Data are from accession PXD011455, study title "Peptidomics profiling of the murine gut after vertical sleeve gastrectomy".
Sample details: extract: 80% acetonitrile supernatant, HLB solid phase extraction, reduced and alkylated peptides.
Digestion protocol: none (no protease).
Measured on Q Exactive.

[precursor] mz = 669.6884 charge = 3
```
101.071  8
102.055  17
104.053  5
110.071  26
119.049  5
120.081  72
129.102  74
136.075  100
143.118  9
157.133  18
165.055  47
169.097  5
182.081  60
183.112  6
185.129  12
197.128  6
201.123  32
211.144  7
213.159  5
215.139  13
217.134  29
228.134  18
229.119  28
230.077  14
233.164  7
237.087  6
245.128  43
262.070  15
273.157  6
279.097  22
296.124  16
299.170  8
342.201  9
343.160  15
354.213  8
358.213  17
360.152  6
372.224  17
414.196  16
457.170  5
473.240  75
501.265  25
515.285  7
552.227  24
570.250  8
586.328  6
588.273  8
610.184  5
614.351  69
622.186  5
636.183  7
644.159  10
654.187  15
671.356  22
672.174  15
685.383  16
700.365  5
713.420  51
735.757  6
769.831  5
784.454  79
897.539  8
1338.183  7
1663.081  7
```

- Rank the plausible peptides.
  SGKVEIVAINDPFIDLNY 0.99

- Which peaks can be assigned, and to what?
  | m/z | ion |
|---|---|
| 102.06 | imm E |
| 120.08 | imm F |
| 136.08 | imm Y |
| 157.13 | int AI-28 |
| 182.08 | y1 |
| 185.13 | int AI |
| 201.12 | int VE-28 |
| 213.16 | int IV |
| 217.13 | int PF-28 |
| 228.13 | int IN |
| 229.12 | int VE |
| 230.08 | int ND |
| 245.13 | int PF |
| 273.16 | b3 |
| 279.10 | y2-17 |
| 296.12 | y2 |
| 299.17 | int AIN |
| 342.20 | int VEI |
| 343.16 | int IND |
| 354.21 | b4-18 |
| 358.21 | int PFI |
| 360.15 | int DPF |
| 372.22 | b4 |
| 414.20 | int AIND |
| 473.24 | int DPFI |
| 501.27 | b5 |
| 614.35 | b6 |
| 700.37 | int PFIDLN |
| 713.42 | b7 |
| 784.45 | b8 |
| 897.54 | b9 |